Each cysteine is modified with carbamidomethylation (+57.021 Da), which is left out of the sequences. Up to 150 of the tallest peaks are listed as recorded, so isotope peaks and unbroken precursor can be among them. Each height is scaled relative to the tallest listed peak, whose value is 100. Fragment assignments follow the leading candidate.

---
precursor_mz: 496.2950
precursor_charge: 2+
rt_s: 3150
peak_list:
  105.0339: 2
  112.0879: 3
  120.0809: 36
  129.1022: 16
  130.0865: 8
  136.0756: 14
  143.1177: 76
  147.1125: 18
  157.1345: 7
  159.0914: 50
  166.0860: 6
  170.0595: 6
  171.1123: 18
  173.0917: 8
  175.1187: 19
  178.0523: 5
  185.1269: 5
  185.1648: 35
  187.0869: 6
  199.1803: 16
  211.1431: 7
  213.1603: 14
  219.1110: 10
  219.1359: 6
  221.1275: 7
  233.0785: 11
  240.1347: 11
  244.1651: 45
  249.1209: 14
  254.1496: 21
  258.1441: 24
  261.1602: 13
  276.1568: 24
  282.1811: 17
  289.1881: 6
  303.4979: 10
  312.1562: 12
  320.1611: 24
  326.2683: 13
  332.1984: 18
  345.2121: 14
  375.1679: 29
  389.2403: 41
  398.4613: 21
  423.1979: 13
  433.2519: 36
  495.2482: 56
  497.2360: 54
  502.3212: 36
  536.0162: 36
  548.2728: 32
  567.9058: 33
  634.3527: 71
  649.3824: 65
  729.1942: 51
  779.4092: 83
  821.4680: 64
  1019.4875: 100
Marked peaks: immonium F 120.0809 | y1-18 129.1022 | y1-17 130.0865 | a2 143.1177 | y1 147.1125 | b2 171.1123 | a3 244.1651 | b3-18 254.1496 | y2-18 258.1441 | y2 276.1568 | int. TAF 320.1611 | int. AFL 332.1984 | y3 389.2403 | y4 502.3212 | y5 649.3824 | y7 821.4680
Proposed peptide: GITAFLIEK (firm, 99%)
Elemental formula: C47H78N10O13
Theoretical neutral mass: 990.5750 Da
Precursor mass error: +0.5 ppm
Measured neutral mass: 990.575 Da

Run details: The sample was obtained from Chlamydomonas reinhardtii. Digestion was done with trypsin. The mass spectrometer was Q Exactive HF.